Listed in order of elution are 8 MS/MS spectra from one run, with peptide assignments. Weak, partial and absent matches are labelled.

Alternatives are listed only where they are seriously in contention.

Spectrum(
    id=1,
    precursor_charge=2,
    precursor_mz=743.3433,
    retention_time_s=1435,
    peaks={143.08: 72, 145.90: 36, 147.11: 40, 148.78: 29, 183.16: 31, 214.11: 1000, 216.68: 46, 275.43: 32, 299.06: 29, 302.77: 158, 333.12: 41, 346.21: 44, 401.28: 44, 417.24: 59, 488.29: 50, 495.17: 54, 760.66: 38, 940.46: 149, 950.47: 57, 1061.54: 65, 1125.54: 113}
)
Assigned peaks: 940.46 [y9], 1125.54 [y11], 143.08 [b2], 1061.54 [y11-CH4SO], 417.24 [y4], 488.29 [y5], 346.21 [y3], 333.12 [internal M[Oxidation]GQ], 147.11 [y1]
Proposed peptides:
  AAAM[Oxidation]GQAM[Oxidation]YAAAQAK: 99%
Elemental formula: C61H100N18O21S2
Precursor error: -2.1 ppm
Neutral mass: 1484.672 Da
Order not fixed by the main ion series: A3-M4, G5-Q6, A7-A10, Q13-A14

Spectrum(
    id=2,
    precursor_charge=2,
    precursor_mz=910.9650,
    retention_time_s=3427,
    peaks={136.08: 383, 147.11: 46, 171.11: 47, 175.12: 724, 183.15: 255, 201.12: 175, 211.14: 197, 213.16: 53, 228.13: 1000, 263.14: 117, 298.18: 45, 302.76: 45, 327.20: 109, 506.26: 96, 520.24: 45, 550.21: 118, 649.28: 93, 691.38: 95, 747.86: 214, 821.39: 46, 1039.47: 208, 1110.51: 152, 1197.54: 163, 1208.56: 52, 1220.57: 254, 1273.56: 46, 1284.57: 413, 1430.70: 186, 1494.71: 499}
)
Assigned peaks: 228.13 [b2], 175.12 [y1], 1494.71 [y14], 1284.57 [y12], 183.15 [internal PL-CO], 1220.57 [y12-CH4SO], 747.86 [y14^2+], 1039.47 [y9], 211.14 [internal PL], 201.12 [internal LS], 1197.54 [y11], 1110.51 [y10], 327.20 [b3], 506.26 [y4], 821.39 [y7], 298.18 [internal PLS], 520.24 [y9^2+]
Proposed peptides:
  LNVPLSSAAM[Oxidation]DTVTETR: 90%
Elemental formula: C75H129N21O29S
Precursor error: +9.3 ppm
Neutral mass: 1819.915 Da
Order not fixed by the main ion series: L1-N2, P4-L5, A9-M10, D11-V13, T14-T16

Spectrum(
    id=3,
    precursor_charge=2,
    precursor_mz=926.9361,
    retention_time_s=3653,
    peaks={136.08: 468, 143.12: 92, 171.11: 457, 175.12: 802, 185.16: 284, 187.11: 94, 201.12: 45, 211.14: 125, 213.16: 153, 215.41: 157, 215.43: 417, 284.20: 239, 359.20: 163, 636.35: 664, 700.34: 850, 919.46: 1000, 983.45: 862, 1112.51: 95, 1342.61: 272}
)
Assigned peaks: 919.46 [y9-CH4SO], 983.45 [y9], 700.34 [y6], 175.12 [y1], 636.35 [y6-CH4SO], 136.08 [imm Y], 171.11 [b2], 1342.61 [y12-CH4SO], 284.20 [b3], 359.20 [y3], 1112.51 [y10], 143.12 [a2]
Proposed peptides:
  VALYFM[Oxidation]EPGEPPM[Oxidation]PSR: 90%
Elemental formula: C83H125N19O25S2
Precursor error: +2.2 ppm
Neutral mass: 1851.858 Da
Order not fixed by the main ion series: V1-A2, Y4-M6, P8-E10, P11-M13, P14-S15

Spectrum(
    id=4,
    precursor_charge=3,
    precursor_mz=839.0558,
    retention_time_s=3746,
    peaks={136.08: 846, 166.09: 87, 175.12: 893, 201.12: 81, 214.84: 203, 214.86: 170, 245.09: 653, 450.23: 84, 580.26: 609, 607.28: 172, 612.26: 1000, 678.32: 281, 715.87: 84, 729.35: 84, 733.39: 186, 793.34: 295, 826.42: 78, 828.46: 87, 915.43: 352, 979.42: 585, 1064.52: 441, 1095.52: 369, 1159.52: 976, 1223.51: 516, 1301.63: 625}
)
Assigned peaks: 612.26 [y10^2+], 1159.52 [y10-CH4SO], 175.12 [y1], 245.09 [internal PM[Oxidation]], 580.26 [y10-CH4SO^2+], 979.42 [y8], 1223.51 [y10], 1064.52 [b10], 915.43 [y8-CH4SO], 793.34 [y7], 678.32 [y6], 733.39 [b7], 607.28 [y5], 729.35 [y7-CH4SO], 201.12 [internal VT]
Proposed peptides:
  TAAKDFVTTEVEPM[Oxidation]WDAADVM[Oxidation]R: 90%
Elemental formula: C108H167N27O38S2
Precursor error: +1.9 ppm
Neutral mass: 2514.146 Da
Order not fixed by the main ion series: T1-V7, T8-E10, V11-E12, P13-M14, A18-M21

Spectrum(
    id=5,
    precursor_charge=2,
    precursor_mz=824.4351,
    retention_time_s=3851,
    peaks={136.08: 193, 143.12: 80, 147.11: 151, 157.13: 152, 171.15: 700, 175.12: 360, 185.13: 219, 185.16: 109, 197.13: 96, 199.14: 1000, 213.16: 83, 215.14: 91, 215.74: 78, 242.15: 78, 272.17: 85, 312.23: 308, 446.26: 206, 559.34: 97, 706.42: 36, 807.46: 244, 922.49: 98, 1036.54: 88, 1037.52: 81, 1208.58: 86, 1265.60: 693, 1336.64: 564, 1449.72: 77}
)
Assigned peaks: 199.14 [b2], 171.15 [a2], 1265.60 [y10], 1336.64 [y11], 175.12 [y1], 312.23 [b3], 185.13 [internal LA], 157.13 [internal LA-CO], 185.16 [internal VL-CO], 213.16 [internal VL], 1449.72 [y12]
Proposed peptides:
  VVLAMPETM[Oxidation]SLERR: 70%
  VVLAM[Oxidation]PETMSLERR: 15%
Localization is not certain.
Neutral mass: 1646.856 Da

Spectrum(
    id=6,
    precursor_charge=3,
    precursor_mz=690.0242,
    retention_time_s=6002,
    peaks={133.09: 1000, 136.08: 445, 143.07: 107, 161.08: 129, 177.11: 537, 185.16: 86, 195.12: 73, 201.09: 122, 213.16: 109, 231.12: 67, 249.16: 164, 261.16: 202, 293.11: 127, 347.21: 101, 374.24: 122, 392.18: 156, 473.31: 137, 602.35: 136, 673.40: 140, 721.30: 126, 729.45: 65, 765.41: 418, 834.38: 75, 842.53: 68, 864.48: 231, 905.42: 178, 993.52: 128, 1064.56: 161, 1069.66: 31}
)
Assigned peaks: 136.08 [imm Y], 765.41 [y6], 864.48 [y7], 261.16 [y2], 905.42 [b8], 249.16 [a2], 1064.56 [y9], 392.18 [internal EVY], 473.31 [y4], 602.35 [y5], 993.52 [y8], 293.11 [internal YE], 721.30 [b6], 201.09 [internal AE], 374.24 [y3], 213.16 [internal VL], 185.16 [internal VL-CO], 834.38 [b7]
Proposed peptides:
  YLEGEEIAVAEVYEVLNK: 98%
Elemental formula: C94H146N20O32
Precursor error: +4.6 ppm
Neutral mass: 2067.051 Da
Order not fixed by the main ion series: Y1-E6, N17-K18

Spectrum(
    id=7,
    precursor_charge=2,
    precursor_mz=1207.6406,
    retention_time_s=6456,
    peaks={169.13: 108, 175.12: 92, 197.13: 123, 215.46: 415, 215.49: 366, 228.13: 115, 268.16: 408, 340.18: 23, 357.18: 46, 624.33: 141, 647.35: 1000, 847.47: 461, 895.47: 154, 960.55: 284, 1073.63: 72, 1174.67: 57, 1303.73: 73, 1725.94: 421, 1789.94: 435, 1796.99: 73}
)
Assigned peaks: 647.35 [y5], 847.47 [y7], 1789.94 [y15], 1725.94 [y15-CH4SO], 268.16 [internal PVA], 960.55 [y8], 895.47 [y15^2+], 624.33 [b6], 197.13 [internal PV], 228.13 [b2], 169.13 [internal PV-CO], 175.12 [y1], 1303.73 [y11], 1073.63 [y9], 1174.67 [y10], 357.18 [b3], 340.18 [internal PEI]
Proposed peptides:
  INEPVAPEIM[Oxidation]ETLLSIPEFVR selected as M+1: 90%
Elemental formula: C109H177N25O34S
Neutral mass: 2413.267 Da (M+1 peak)
Order not fixed by the main ion series: I1-N2, P4-A6, P7-M10, S15-I16, P17-V20

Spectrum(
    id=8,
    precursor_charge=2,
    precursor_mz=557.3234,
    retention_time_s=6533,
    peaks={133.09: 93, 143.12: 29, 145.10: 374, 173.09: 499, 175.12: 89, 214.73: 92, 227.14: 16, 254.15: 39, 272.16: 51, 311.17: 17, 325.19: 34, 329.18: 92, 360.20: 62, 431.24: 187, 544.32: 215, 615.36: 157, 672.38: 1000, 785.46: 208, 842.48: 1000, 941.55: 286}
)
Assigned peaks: 672.38 [y7], 842.48 [y9], 173.09 [b2], 145.10 [a2], 941.55 [y10], 544.32 [y5], 785.46 [y8], 431.24 [y4], 615.36 [y6], 329.18 [b4], 175.12 [y1], 360.20 [y3], 272.16 [b3], 254.15 [b3-H2O], 311.17 [b4-H2O]
Proposed peptides:
  TAVGLGALAANR: 99%
Elemental formula: C47H84N16O15
Precursor error: +1.8 ppm
Neutral mass: 1112.632 Da
Order not fixed by the main ion series: T1-A2, A10-N11

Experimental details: Ancient dental calculus from individuals at archaeological sites in the Eastern Eurasian steppe was analysed by shotgun proteomics to detect dietary milk proteins. The aim was to date the onset of ruminant and horse dairying across about 5000 years. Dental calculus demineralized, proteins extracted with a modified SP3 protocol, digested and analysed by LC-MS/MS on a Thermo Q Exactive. Sample details: organism: Homo sapiens (ancient); material: dental calculus; extract: demineralized, SP3 protein extraction. Proteins were subjected to digestion with trypsin. The instrument used was Q Exactive.